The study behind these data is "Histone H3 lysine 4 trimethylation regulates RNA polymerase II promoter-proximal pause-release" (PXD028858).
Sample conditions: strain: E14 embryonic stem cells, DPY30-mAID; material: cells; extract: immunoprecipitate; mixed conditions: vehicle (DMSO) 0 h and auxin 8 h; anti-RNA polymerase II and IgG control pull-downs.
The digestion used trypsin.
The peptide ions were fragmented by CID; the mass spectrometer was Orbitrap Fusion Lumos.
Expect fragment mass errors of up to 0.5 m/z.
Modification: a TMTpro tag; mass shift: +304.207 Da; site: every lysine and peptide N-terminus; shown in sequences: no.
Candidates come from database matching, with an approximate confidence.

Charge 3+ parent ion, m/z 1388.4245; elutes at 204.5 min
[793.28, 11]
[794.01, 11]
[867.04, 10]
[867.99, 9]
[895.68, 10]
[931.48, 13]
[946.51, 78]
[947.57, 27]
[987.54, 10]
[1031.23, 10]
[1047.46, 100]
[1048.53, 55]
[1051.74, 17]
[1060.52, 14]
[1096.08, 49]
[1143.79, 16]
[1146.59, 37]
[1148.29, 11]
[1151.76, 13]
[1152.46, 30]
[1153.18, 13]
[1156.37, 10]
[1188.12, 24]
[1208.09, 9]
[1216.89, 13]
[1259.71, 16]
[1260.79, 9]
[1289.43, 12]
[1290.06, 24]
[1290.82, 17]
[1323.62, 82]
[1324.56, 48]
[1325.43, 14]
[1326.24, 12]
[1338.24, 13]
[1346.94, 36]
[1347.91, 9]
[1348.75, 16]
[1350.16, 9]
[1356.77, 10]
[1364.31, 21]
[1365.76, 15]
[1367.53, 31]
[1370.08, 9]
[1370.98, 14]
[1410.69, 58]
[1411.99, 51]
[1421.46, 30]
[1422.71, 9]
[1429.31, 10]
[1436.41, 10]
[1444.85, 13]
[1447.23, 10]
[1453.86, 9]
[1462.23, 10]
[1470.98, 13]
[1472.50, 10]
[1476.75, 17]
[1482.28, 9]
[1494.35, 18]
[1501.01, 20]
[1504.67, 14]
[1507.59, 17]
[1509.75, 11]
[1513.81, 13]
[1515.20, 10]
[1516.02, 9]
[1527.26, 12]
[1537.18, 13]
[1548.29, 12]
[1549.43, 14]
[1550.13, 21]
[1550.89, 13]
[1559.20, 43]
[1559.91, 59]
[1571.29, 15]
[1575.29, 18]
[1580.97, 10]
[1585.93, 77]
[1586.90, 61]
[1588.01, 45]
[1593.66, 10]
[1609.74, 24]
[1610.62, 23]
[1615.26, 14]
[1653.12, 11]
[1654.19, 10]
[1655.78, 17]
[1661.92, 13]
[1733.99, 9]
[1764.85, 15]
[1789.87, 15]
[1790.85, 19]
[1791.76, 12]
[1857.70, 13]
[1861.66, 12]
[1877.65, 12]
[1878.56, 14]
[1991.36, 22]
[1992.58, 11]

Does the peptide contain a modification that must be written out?
Yes. Modification(s): oxidation on M24.

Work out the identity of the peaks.
895.68 [y15^2], 946.51 [y6], 947.57 [y6 M+1], 1047.46 [y7], 1048.53 [y7 M+1], 1051.74 [y19^2], 1143.79 [y21^2], 1146.59 [y8], 1152.46 [b21^2], 1259.71 [y9], 1260.79 [y9 M+1], 1323.62 [b10], 1324.56 [b10 M+1], 1338.24 [b25^2], 1346.94 [y10], 1347.91 [y10 M+1], 1410.69 [b11], 1507.59 [b12], 1559.20 [b30^2], 1585.93 [y13], 1586.90 [y13 M+1], 1764.85 [b15], 1789.87 [y15], 1790.85 [y15 M+1]

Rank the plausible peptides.
ASFANEDGQVSPGSLLLAGAIAGM[+15.9949]PAASLVTPADVIK
Match probability: 0.99
Alternatives: none close

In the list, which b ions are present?
b10, b11, b12, b15, b21, b25 and b30.

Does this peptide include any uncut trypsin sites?
Count: 0.